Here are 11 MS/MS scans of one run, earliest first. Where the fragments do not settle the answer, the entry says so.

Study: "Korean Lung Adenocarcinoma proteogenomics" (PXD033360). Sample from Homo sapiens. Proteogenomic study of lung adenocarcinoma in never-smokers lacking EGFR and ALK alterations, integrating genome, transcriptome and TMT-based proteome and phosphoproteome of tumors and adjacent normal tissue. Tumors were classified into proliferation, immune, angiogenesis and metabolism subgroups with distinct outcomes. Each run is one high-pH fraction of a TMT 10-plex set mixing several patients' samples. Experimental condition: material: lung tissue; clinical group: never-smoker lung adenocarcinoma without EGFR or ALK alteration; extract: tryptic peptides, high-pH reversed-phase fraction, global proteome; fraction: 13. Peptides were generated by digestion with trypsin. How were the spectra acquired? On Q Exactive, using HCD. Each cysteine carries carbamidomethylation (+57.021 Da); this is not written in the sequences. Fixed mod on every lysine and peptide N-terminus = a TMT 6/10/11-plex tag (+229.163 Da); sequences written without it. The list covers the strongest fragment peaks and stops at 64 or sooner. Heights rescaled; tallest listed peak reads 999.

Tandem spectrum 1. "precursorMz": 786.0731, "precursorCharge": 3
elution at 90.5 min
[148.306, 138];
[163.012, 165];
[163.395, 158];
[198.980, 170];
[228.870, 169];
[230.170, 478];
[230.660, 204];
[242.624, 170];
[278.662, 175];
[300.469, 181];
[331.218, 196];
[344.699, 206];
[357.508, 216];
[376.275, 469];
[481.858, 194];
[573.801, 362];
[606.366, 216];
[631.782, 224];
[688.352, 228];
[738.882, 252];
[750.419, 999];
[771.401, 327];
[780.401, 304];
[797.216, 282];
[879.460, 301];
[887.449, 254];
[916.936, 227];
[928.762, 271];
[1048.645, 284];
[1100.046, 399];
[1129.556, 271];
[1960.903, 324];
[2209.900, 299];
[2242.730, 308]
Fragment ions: 230.170: intact tag, 331.218: b1, 344.699: b4²⁺, 376.275: y1, 573.801: b8²⁺, 606.366: y3, 688.352: b10²⁺, 738.882: b11²⁺, 750.419: y5, 879.460: y6, 887.449: b6-NH3, 916.936: b15-H2O²⁺
Peptide: TSNRSEIETQTEGSTEK at M+1
Estimated confidence: firm, 99%
Order not fixed by the main ion series: S2-R4, S5-E8, T9-Q10, G13-S14, T15-E16

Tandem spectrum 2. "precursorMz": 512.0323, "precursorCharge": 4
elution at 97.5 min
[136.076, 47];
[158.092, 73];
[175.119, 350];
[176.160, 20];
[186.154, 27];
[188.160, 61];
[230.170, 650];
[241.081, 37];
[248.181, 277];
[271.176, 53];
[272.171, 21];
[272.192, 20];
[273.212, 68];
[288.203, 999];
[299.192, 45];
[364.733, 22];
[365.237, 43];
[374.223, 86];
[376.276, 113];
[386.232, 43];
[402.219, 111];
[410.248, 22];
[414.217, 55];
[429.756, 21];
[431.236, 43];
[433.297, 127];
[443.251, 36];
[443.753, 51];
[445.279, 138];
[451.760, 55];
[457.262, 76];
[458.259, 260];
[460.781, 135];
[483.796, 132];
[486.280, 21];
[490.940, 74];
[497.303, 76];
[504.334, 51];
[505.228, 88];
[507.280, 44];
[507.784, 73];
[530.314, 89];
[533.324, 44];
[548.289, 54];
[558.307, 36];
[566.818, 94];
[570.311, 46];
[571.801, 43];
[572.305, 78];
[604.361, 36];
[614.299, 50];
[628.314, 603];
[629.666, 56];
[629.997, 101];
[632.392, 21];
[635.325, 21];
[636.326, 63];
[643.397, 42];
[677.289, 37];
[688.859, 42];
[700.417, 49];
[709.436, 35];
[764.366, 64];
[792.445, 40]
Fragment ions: 158.092: y1-NH3, 175.119: y1, 230.170: intact tag, 386.232: y6²⁺, 431.236: y3, 443.251: b5²⁺, 443.753: b5²⁺ isotope, 497.303: b2-NH3, 507.280: b6²⁺, 507.784: b6²⁺ isotope, 570.311: y4-NH3, 571.801: b7²⁺, 572.305: b7²⁺ isotope, 636.326: b8²⁺, 700.417: y5
Peptide: RQLEEQEEALRQQR at M+3
Estimated confidence: good, 85%
Also possible: something unlisted [speculative, 15%]
Order not fixed by the main ion series: R1-E5, L10-R11

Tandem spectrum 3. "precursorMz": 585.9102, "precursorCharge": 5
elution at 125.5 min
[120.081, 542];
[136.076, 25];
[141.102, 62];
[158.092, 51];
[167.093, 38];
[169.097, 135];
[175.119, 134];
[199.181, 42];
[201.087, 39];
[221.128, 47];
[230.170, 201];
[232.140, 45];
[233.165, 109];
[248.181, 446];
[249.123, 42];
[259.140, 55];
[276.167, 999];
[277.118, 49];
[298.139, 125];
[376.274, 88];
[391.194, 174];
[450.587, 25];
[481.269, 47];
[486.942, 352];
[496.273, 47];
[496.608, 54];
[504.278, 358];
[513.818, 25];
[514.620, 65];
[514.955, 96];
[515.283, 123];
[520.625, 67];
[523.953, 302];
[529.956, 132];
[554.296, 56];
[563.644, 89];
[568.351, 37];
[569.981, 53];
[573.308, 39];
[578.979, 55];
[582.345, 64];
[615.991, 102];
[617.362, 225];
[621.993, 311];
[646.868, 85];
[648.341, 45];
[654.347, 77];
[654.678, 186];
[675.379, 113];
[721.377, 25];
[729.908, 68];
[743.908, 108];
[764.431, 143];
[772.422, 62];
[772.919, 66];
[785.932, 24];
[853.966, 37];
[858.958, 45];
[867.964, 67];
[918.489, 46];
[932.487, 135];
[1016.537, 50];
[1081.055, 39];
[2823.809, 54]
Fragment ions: 120.081: imm. F, 141.102: PA-CO internal, 158.092: y1-NH3, 169.097: PA internal, 175.119: y1, 201.087: AE internal, 221.128: TF-CO internal, 230.170: intact tag, 249.123: TF internal, 259.140: y2-NH3, 276.167: y2, 277.118: FE internal, 298.139: EPA internal, 391.194: y3, 450.587: b11³⁺, 496.273: b12³⁺, 496.608: b12³⁺ isotope, 504.278: y4, 513.818: b8²⁺, 529.956: b13³⁺, 578.979: b14³⁺, 582.345: b9²⁺, 617.362: y5, 621.993: b15³⁺, 646.868: b10²⁺, 654.347: b16³⁺, 654.678: b16³⁺ isotope, 675.379: b11²⁺, 743.908: b12²⁺, 764.431: y6, 858.958: b14-H2O²⁺, 867.964: b14²⁺, 932.487: b15²⁺, 1016.537: b17²⁺, 1081.055: b18²⁺
Peptide: VRVSGQGLHEGHTFEPAEFIIDTR at M+1
Estimated confidence: firm, 99%
Order not fixed by the main ion series: V1-L8

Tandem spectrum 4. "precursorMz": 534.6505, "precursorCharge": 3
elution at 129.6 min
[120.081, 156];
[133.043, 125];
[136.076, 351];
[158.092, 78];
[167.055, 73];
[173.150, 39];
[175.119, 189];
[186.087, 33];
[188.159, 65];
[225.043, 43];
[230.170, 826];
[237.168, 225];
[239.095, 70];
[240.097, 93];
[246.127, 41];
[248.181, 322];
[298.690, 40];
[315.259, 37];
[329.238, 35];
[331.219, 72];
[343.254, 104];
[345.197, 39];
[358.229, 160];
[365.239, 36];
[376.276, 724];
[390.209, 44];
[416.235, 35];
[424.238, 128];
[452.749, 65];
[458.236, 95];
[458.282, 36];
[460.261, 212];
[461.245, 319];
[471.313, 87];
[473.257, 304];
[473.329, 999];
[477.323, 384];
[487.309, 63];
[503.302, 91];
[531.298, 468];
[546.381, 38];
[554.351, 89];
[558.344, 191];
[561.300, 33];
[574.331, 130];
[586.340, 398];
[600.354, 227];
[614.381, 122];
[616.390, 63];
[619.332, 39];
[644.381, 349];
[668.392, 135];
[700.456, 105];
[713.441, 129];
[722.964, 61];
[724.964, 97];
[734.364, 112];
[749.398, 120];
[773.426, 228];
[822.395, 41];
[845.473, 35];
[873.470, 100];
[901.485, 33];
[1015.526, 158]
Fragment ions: 230.170: intact tag, 237.168: y2²⁺, 331.219: b1, 376.276: y1, 460.261: b2, 473.329: y2, 503.302: a3, 531.298: b3, 616.390: a4, 644.381: b4, 700.456: y5, 773.426: b5, 901.485: b6, 1015.526: b8
Peptide: TEALEQGGLPK at M+1
Estimated confidence: firm, 99%
Order not fixed by the main ion series: none

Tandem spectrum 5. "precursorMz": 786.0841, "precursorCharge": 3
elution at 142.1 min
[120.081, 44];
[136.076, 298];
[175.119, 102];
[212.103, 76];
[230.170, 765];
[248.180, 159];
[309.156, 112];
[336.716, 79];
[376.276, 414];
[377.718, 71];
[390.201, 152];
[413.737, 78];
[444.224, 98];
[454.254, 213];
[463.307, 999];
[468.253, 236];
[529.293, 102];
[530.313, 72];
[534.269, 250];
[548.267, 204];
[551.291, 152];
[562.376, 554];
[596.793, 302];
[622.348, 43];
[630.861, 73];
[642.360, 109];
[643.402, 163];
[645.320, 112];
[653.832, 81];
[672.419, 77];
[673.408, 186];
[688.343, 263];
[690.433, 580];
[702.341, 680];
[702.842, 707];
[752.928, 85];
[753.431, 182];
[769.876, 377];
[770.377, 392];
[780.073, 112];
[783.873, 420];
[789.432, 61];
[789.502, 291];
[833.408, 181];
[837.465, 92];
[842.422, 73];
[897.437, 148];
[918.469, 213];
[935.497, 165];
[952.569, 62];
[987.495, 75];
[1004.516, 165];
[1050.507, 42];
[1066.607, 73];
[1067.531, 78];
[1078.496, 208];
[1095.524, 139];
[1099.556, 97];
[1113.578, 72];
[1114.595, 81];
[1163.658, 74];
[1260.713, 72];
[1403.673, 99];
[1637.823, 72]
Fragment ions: 120.081: imm. F, 136.076: imm. Y, 212.103: PN internal, 230.170: intact tag, 309.156: PPN internal, 336.716: y4-H2O²⁺, 376.276: y1, 390.201: b1, 463.307: y2, 468.253: b5²⁺, 548.267: b6²⁺, 562.376: y3, 596.793: b7²⁺, 622.348: y9-NH3²⁺, 630.861: y9²⁺, 642.360: b3-NH3, 645.320: b8²⁺, 672.419: y4-H2O, 673.408: y4-NH3, 690.433: y4, 702.341: b9²⁺, 702.842: b9²⁺ isotope, 780.073: parent-NH3³⁺, 783.873: b10²⁺, 789.432: b4-NH3, 789.502: y5, 833.408: b11²⁺, 897.437: b12²⁺, 918.469: b5-NH3, 935.497: b5, 952.569: y6, 1066.607: y7, 1067.531: a6, 1078.496: b6-NH3, 1095.524: b6, 1163.658: y8, 1260.713: y9, 1403.673: b9
Peptide: CLRFECPPNYVQVSK at M+1
Estimated confidence: firm, 99%
Order not fixed by the main ion series: L2-E5

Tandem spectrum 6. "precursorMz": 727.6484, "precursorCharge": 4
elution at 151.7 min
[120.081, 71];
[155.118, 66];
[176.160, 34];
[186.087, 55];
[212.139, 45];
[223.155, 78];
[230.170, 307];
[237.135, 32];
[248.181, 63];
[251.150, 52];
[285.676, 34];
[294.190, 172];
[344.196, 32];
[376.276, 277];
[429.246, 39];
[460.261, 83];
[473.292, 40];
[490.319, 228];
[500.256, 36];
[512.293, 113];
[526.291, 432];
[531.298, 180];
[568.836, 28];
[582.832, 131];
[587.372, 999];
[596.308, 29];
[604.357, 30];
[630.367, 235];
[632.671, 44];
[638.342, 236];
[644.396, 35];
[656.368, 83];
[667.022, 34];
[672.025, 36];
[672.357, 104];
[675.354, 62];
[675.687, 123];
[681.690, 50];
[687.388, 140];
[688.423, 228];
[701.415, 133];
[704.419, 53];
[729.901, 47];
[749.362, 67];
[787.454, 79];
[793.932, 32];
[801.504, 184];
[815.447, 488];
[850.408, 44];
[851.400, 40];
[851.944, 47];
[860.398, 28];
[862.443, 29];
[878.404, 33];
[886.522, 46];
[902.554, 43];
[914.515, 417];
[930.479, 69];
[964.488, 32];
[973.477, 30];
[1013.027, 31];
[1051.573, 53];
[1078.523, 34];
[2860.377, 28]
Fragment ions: 120.081: imm. F, 186.087: GQ internal, 223.155: HI-CO internal, 230.170: intact tag, 237.135: VH internal, 251.150: HI internal, 285.676: y3-NH3²⁺, 294.190: y3²⁺, 376.276: y1, 460.261: b2, 473.292: y2-NH3, 490.319: y2, 526.291: b8²⁺, 531.298: b3, 582.832: b9²⁺, 587.372: y3, 630.367: b4, 656.368: b10²⁺, 687.388: b5, 688.423: y4, 729.901: b11²⁺, 787.454: a6, 793.932: b12²⁺, 801.504: y5, 815.447: b6, 886.522: a7, 902.554: y6, 914.515: b7, 1051.573: b8
Peptide: TEAVGQVHIFFQDGM(+15.99)VTLTPNK at M+1
Estimated confidence: good, 90%
Order not fixed by the main ion series: T1-E2, D13-V16

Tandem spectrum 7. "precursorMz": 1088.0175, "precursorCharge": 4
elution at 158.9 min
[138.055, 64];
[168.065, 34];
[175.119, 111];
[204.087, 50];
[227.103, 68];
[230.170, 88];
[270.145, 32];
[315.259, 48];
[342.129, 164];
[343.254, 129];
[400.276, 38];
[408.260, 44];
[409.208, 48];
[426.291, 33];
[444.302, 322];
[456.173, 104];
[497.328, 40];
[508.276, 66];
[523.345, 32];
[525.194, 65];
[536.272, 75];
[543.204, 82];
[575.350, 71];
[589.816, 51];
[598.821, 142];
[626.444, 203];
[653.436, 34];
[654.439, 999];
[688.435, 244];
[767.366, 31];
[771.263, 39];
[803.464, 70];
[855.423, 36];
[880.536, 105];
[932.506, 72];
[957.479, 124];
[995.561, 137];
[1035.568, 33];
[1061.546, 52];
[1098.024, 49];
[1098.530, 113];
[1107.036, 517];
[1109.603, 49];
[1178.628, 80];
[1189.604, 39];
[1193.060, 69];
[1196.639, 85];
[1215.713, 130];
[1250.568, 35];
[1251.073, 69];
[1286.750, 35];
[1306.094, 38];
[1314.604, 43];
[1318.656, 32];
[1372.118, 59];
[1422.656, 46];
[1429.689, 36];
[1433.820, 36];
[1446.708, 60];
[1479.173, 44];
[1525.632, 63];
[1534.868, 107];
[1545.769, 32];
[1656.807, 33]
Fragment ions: 175.119: y1, 227.103: PE internal, 230.170: intact tag, 315.259: a1, 342.129: PED internal, 343.254: b1, 426.291: b2-H2O, 444.302: b2, 456.173: PEDN internal, 523.345: b3-H2O, 543.204: PEDNS internal, 575.350: y5, 626.444: a4, 654.439: b4, 688.435: y6, 803.464: y7, 880.536: b6, 932.506: y8, 995.561: b7, 1061.546: y9, 1109.603: b8, 1178.628: b9-H2O, 1189.604: y10, 1196.639: b9, 1318.656: y11, 1429.689: y12-NH3, 1446.708: y12, 1545.769: y13, 1656.807: y14-H2O
Peptide: LTPLPEDNSMNVDQDGDPSDRM(+15.99)EVQEQEEDISSLIR at M+2
Estimated confidence: tentative, 45%
Also possible: LTPLPEDNSM(+15.99)NVDQDGDPSDRMEVQEQEEDISSLIR at M+2 [speculative, 30%]; LTPLPEDNSMNVDQDGDP(+15.99)SDRMEVQEQEEDISSLIR at M+2 [speculative, 5%]; LTPLPEDNSMN(+0.98)VDQDGDPSDRM(+15.99)EVQEQEEDISSLIR at M+1 [speculative, 5%]

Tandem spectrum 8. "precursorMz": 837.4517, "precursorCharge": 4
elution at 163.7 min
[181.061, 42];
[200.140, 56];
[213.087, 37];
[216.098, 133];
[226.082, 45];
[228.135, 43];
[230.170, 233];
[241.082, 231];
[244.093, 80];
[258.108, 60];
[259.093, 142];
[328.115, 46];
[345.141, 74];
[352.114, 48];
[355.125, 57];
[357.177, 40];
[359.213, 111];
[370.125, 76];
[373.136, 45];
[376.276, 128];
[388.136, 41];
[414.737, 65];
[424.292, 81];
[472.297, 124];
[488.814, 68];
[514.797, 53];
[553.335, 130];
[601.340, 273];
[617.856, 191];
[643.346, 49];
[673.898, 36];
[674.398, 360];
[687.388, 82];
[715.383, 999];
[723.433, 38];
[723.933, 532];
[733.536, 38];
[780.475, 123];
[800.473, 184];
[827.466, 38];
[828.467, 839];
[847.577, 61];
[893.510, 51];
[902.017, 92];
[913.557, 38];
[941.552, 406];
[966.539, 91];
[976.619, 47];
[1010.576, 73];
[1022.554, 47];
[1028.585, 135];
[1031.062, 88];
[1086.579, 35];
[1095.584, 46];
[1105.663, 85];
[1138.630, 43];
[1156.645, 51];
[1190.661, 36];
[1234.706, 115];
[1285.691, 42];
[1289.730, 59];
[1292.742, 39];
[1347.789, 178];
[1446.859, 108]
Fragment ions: 200.140: NL-CO internal, 216.098: SQ internal, 226.082: EN-H2O internal, 228.135: NL internal, 230.170: intact tag, 241.082: EE-H2O internal, 244.093: EN internal, 258.108: QE internal, 259.093: EE internal, 345.141: SQE internal, 355.125: EEN-H2O internal, 357.177: LEN internal, 359.213: b1, 370.125: EEE-H2O internal, 373.136: EEN internal, 376.276: y1, 388.136: EEE internal, 424.292: y3²⁺, 472.297: b2, 488.814: y4²⁺, 553.335: y5²⁺, 601.340: b3, 617.856: y6²⁺, 674.398: y7²⁺, 687.388: a4, 715.383: b4, 723.933: y8²⁺, 733.536: y2, 780.475: y9²⁺, 800.473: a5, 828.467: b5, 847.577: y3, 893.510: y11-NH3²⁺, 902.017: y11²⁺, 913.557: a6, 941.552: b6, 966.539: y12²⁺, 976.619: y4, 1010.576: b7-H2O, 1022.554: y13-NH3²⁺, 1028.585: b7, 1031.062: y13²⁺, 1086.579: y14-H2O²⁺, 1095.584: y14²⁺, 1105.663: y5, 1138.630: b8-H2O, 1156.645: b8, 1234.706: y6, 1285.691: b9, 1347.789: y7, 1446.859: y8
Peptide: ELENLLSQEEEENIVLEEENKK at M+1
Estimated confidence: firm, 99%
Order not fixed by the main ion series: E12-N13

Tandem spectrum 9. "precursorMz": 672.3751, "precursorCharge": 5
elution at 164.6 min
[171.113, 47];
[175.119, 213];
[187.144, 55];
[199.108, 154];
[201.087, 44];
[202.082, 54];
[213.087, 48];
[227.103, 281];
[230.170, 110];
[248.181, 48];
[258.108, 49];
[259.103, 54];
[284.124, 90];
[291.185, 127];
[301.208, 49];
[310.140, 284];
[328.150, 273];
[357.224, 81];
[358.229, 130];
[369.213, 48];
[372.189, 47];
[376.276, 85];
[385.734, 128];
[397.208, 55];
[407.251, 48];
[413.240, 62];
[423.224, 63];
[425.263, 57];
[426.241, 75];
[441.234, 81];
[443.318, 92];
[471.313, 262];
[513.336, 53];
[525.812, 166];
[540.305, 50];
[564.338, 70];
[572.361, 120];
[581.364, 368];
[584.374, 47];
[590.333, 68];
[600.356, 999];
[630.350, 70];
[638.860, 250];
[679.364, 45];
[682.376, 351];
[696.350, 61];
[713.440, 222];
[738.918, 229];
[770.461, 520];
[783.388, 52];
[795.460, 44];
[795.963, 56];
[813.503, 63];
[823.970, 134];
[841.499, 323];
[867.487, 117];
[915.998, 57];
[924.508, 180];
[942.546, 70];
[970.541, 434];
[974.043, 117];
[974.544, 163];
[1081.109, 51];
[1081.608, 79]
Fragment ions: 171.113: GL internal, 175.119: y1, 199.108: EP-CO internal, 201.087: AE internal, 202.082: NS internal, 227.103: EP internal, 230.170: intact tag, 258.108: GAE internal, 259.103: NSG internal, 284.124: PEG internal, 291.185: y4²⁺, 301.208: b1, 310.140: PET-H2O internal, 328.150: PET internal, 358.229: b2, 372.189: NSGL internal, 397.208: PEGL internal, 407.251: HIR internal, 413.240: GLEL internal, 426.241: y11³⁺, 441.234: PETI internal, 443.318: a3, 471.313: b3, 525.812: y9²⁺, 540.305: PETIV internal, 564.338: y4-NH3, 572.361: a4, 581.364: y4, 590.333: y10²⁺, 600.356: b4, 630.350: y11-NH3²⁺, 638.860: y11²⁺, 679.364: y5-NH3, 682.376: y12²⁺, 713.440: b5, 738.918: y13²⁺, 770.461: b6, 795.460: y14²⁺, 795.963: y14²⁺ isotope, 813.503: a7, 823.970: y15²⁺, 841.499: b7, 867.487: y16²⁺, 915.998: y17-NH3²⁺, 924.508: y17²⁺, 942.546: a8, 970.541: b8, 974.043: y18²⁺, 974.544: y18²⁺ isotope, 1081.109: y20²⁺, 1081.608: y20²⁺ isotope
Peptide: AGLELGAEPETIVNSGLISPEGLAIDHIRR at M+1
Estimated confidence: firm, 99%
Order not fixed by the main ion series: P9-E10, T11-I12, G22-D26, H27-R29

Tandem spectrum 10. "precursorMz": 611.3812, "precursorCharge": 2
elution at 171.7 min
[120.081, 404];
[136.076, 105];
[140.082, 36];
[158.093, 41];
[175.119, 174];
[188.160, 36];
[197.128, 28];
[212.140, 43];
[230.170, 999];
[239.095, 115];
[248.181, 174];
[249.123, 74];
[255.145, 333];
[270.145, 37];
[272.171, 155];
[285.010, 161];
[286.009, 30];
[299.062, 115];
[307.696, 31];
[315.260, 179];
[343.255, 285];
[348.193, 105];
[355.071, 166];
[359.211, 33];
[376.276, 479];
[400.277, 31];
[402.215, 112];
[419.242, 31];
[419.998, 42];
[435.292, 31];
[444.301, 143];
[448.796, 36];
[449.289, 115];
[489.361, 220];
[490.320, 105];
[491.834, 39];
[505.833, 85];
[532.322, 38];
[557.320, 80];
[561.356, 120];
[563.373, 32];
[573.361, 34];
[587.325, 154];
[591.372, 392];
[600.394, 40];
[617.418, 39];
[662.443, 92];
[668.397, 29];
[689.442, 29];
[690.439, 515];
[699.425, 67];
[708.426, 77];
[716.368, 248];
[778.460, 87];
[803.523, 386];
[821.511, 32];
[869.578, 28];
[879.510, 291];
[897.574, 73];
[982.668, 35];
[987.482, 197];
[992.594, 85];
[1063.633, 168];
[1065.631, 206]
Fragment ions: 120.081: imm. F, 158.093: y1-NH3, 175.119: y1, 230.170: intact tag, 249.123: TF internal, 255.145: y2-NH3, 272.171: y2, 315.260: a1, 343.255: b1, 348.193: TFV internal, 402.215: y3-NH3, 419.242: y3, 444.301: b2, 532.322: y4, 563.373: a3, 573.361: b3-H2O, 591.372: b3, 662.443: a4, 690.439: b4, 778.460: y6, 803.523: b5, 879.510: y7
Peptide: ITFVLFPR
Estimated confidence: firm, 99%
Peptide ends: one end was not made by the enzyme
Order not fixed by the main ion series: none

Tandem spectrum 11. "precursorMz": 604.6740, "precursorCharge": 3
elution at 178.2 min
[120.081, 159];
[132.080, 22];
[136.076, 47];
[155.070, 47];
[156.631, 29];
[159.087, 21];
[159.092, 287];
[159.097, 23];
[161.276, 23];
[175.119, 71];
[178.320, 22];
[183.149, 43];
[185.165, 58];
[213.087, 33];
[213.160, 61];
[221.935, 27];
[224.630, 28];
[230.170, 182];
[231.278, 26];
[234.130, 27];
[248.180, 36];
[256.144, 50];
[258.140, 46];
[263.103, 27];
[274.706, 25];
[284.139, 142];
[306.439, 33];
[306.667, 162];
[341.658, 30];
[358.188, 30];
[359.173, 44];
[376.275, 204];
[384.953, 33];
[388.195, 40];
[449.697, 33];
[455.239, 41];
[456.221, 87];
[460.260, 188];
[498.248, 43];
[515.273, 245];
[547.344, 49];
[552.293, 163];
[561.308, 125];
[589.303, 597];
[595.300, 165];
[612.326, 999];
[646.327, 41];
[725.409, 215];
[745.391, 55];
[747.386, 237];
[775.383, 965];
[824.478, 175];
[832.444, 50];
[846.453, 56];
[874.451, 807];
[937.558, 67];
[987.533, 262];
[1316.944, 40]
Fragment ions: 159.092: imm. W, 175.119: y1, 185.165: VL-CO internal, 213.160: VL internal, 230.170: intact tag, 256.144: PW-CO internal, 258.140: y4²⁺, 284.139: PW internal, 306.667: y5²⁺, 460.260: b2, 498.248: y4-NH3, 515.273: y4, 561.308: a3, 589.303: b3, 595.300: y5-NH3, 612.326: y5, 725.409: y6, 747.386: a4, 775.383: b4, 824.478: y7, 846.453: a5, 874.451: b5, 937.558: y8, 987.533: b6
Peptide: TEEWVLVLPPWGR at M+1
Estimated confidence: firm, 99%
Order not fixed by the main ion series: T1-E2, P10-G12